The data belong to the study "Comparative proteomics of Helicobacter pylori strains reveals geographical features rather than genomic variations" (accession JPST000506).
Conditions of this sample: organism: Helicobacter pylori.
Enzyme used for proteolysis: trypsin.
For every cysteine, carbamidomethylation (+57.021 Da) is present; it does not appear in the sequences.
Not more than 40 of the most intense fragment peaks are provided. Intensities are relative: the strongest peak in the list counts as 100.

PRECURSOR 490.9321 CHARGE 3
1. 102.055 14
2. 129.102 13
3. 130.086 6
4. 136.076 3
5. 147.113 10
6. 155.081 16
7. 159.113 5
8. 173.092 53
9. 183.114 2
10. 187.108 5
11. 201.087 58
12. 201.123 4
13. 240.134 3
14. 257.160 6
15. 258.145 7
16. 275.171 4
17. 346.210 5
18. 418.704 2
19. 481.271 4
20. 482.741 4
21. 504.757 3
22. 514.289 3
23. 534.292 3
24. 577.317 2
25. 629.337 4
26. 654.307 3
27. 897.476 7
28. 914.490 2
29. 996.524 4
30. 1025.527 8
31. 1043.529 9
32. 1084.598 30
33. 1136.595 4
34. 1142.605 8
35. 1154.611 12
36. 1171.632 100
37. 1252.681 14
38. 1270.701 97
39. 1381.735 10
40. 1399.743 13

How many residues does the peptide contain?
The peptide is 14 residues long.

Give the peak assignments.
* 102.055 = immonium E
* 129.102 = y1-H2O
* 130.086 = y1-NH3
* 147.113 = y1
* 159.113 = int VS-CO
* 173.092 = a2
* 187.108 = int VS
* 201.087 = b2
* 257.160 = y2-H2O
* 258.145 = y2-NH3
* 275.171 = y2
* 346.210 = y3
* 514.289 = y9++
* 534.292 = y10-NH3++
* 577.317 = y11-H2O++
* 629.337 = y5
* 1084.598 = y10
* 1154.611 = y11-NH3
* 1171.632 = y11
* 1252.681 = y12-H2O
* 1270.701 = y12
* 1381.735 = y13-H2O
* 1399.743 = y13

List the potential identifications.
#1 AEVSGGGRKPWAQK | 0.99

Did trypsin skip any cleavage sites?
1 missed: after R8.

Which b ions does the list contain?
b2.